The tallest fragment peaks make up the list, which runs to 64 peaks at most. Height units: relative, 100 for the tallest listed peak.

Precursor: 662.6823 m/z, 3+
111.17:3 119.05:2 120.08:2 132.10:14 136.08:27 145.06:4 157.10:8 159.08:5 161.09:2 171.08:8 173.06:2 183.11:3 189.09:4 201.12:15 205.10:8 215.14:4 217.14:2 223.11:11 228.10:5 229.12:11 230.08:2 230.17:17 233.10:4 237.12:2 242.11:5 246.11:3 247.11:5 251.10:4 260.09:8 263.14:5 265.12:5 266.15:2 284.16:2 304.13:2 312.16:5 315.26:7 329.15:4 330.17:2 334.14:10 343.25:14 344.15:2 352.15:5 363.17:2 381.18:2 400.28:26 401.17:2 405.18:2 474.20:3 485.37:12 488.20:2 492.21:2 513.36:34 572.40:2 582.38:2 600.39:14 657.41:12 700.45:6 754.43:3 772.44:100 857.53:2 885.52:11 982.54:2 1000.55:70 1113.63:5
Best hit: [+229.1629]-LGISGDIDLTSASYTMI [very strong]
PTMs: a TMT 6/10/11-plex tag on the N-terminus; Formula: C84[13C]4H145N18[15N]O30S; Error: +1.0 ppm; Intensity explained: 91%; Bond coverage: 11 of 16; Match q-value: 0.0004; Protein match: Galectin-3 (LGALS3, P17931); Organism: Homo sapiens; Observed mass: 1985.025 Da
Explained peaks: [(132.10, "y(1)"), (136.08, "immonium Y"), (145.06, "internal SG"), (159.08, "internal SA"), (161.09, "internal TS-28"), (171.08, "internal TS-18"), (173.06, "internal GD"), (183.11, "internal IS-18"), (189.09, "internal TS"), (201.12, "internal IS"), (205.10, "internal TM-28"), (215.14, "internal LT"), (223.11, "internal SY-28"), (228.10, "internal SAS-18"), (229.12, "internal DI"), (230.17, "tag ion"), (233.10, "internal TM"), (237.12, "internal YT-28"), (246.11, "internal SAS"), (247.11, "internal YT-18"), (251.10, "internal SY"), (260.09, "internal SGD"), (263.14, "y(2)"), (265.12, "internal YT"), (312.16, "internal DLT-18"), (315.26, "a(1)"), (330.17, "internal DLT"), (334.14, "internal SYT-18"), (343.25, "b(1)"), (344.15, "internal DID"), (352.15, "internal SYT"), (400.28, "b(2)"), (401.17, "internal GDID"), (485.37, "a(3)"), (513.36, "b(3)"), (572.40, "a(4)"), (582.38, "b(4)-18"), (600.39, "b(4)"), (657.41, "b(5)"), (754.43, "b(6)-18"), (772.44, "b(6)"), (857.53, "a(7)"), (885.52, "b(7)"), (982.54, "b(8)-18"), (1000.55, "b(8)"), (1113.63, "b(9)")]

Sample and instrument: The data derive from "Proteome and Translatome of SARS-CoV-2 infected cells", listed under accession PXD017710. The sample was taken from Homo sapiens. The digesting enzyme was trypsin. The measurements used Q Exactive HF as the mass spectrometer and HCD for fragmentation.